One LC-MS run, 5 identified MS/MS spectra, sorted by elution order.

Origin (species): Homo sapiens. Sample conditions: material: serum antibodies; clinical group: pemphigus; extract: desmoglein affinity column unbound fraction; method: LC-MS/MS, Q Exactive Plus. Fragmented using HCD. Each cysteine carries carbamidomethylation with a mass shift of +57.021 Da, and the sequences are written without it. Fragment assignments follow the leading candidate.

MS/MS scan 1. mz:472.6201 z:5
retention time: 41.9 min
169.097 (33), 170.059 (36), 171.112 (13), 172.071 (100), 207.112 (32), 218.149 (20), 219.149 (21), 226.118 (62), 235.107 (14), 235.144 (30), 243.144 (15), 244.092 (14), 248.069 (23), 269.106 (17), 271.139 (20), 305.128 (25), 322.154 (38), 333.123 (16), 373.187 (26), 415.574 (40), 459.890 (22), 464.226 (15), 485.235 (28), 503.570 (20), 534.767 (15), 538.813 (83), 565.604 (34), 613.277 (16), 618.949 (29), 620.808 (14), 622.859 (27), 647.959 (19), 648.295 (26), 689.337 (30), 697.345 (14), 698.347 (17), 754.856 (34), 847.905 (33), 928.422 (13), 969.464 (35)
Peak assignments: 226.118 y5+++, 464.226 y7++, 620.808 y10++, 689.337 y11++, 459.890 y11+++, 754.856 y12++, 503.570 y12+++, 847.905 y14++, 565.604 y14+++, 618.949 y15+++, 647.959 y16+++, 172.071 b2, 271.139 b3, 243.144 a3, 648.295 y16+++ M+1
Possible sequences: {"GNVFSCSVMHEALHNHYTQK": "99%"}
Elemental formula: C101H151N31O31S2; Matched intensity: 42%; Precursor neutral mass: 2358.064 Da

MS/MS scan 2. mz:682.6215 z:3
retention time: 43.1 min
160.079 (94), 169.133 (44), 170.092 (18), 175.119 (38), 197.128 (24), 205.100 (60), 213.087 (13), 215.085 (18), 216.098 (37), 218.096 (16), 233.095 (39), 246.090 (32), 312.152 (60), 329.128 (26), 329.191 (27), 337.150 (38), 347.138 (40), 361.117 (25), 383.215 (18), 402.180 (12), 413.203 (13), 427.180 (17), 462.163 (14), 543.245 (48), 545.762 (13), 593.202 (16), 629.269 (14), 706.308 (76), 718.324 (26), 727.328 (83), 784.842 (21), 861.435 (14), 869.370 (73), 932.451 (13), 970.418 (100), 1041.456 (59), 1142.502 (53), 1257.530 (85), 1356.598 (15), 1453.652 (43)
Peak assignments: 175.119 y1, 383.215 y3, 543.245 y4, 706.308 y5, 869.370 y6, 970.418 y7, 1041.456 y8, 1142.502 y9, 1257.530 y10, 629.269 y10++, 1356.598 y11, 1453.652 y12, 727.328 y12++, 784.842 y13++, 233.095 b2, 347.138 b3, 593.202 b5, 718.324 y12-H2O++, 215.085 b2-H2O, 329.128 b3-H2O, 205.100 a2, 169.133 int. PV-CO, 197.128 int. PV, 213.087 int. DP, 216.098 int. TN, 218.096 int. NM-CO, 246.090 int. NM, 361.117 int. NMD, 413.203 int. PVDT, 427.180 int. DPVD, 462.163 int. TNMD
Possible sequences: {"MTNMDPVDTATYYCAHR": "99%"}
Elemental formula: C85H128N24O29S3; Matched intensity: 80%; Precursor neutral mass: 2044.843 Da

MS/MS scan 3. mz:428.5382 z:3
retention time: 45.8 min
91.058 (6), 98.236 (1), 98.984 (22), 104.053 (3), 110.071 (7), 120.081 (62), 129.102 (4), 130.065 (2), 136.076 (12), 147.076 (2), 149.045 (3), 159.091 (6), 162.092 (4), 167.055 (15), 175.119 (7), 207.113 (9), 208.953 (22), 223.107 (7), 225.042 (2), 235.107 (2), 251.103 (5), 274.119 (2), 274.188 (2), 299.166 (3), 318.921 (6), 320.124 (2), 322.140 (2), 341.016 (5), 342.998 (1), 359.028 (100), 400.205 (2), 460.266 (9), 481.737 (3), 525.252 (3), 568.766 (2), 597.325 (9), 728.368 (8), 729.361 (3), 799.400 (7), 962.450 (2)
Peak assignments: 175.119 y1, 274.188 y2, 460.266 y3, 597.325 y4, 299.166 y4++, 728.368 y5, 799.400 y6, 400.205 y6++, 481.737 y7++, 525.252 y8++, 568.766 y9++, 235.107 b2, 322.140 b3, 207.113 a2, 223.107 int. SY-CO, 251.103 int. SY, 104.053 M immonium, 110.071 H immonium, 120.081 F immonium, 136.076 Y immonium, 159.091 W immonium
Possible sequences: {"FSSYAMHWVR": "99%"}
Elemental formula: C60H82N16O14S; Matched intensity: 45%; Precursor neutral mass: 1282.593 Da

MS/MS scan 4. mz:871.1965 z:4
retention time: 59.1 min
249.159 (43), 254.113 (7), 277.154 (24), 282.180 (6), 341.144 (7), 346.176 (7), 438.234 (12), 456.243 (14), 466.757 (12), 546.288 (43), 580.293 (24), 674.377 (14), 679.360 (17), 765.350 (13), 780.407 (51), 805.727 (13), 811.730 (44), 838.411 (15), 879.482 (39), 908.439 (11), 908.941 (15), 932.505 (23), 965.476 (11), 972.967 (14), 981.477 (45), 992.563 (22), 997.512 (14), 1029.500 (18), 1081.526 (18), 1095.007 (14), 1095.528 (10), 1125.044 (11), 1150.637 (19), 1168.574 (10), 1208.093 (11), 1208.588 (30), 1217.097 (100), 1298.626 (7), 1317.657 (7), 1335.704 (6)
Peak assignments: 546.288 y5, 674.377 y6, 1298.626 y11, 838.411 y14++, 981.477 y17++, 1081.526 y19++, 1125.044 y20++, 1168.574 y21++, 1217.097 y22++, 811.730 y22+++, 277.154 b2, 972.967 y17-NH3++, 1029.500 y18-NH3++, 1208.093 y22-H2O++, 1208.588 y22-NH3++, 346.176 b3-H2O, 932.505 b9-H2O, 249.159 a2
Possible sequences: {"LYSLSSVVTVPSSSLGTQTYICNVNHKPSNTK": "90%"}
Elemental formula: C151H245N41O51S; Matched intensity: 58%; Precursor neutral mass: 3480.757 Da

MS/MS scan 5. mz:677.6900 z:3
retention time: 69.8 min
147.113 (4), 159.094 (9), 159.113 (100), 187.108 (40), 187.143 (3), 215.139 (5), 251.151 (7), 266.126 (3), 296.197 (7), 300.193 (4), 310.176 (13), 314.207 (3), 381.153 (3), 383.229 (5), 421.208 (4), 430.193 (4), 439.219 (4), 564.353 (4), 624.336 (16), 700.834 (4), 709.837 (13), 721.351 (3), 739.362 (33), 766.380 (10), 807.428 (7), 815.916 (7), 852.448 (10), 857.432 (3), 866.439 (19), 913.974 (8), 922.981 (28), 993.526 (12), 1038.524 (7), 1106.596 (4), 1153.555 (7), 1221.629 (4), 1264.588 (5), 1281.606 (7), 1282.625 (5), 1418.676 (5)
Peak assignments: 147.113 y1, 310.176 y2, 439.219 y3, 624.336 y5, 739.362 y6, 852.448 y7, 1038.524 y8, 1153.555 y9, 1281.606 y10, 1418.676 y11, 709.837 y11++, 766.380 y12++, 815.916 y13++, 866.439 y14++, 922.981 y15++, 187.108 b2, 300.193 b3, 421.208 y3-H2O, 721.351 y6-H2O, 1264.588 y10-NH3, 700.834 y11-H2O++, 857.432 y14-H2O++, 913.974 y15-H2O++, 383.229 b4-H2O, 159.113 a2, 187.143 int. LT-CO, 215.139 int. LT, 251.151 int. LH, 266.126 int. HQ, 296.197 int. VLT-H2O, 314.207 int. VLT, 381.153 int. HQD, 430.193 int. N(+0.98)GKE, 159.094 W immonium
Possible sequences: {"SVLTVLHQDWLN(+0.98)GKEYK": "99%"}
Elemental formula: C93H143N23O28; Matched intensity: 92%; Precursor neutral mass: 2030.048 Da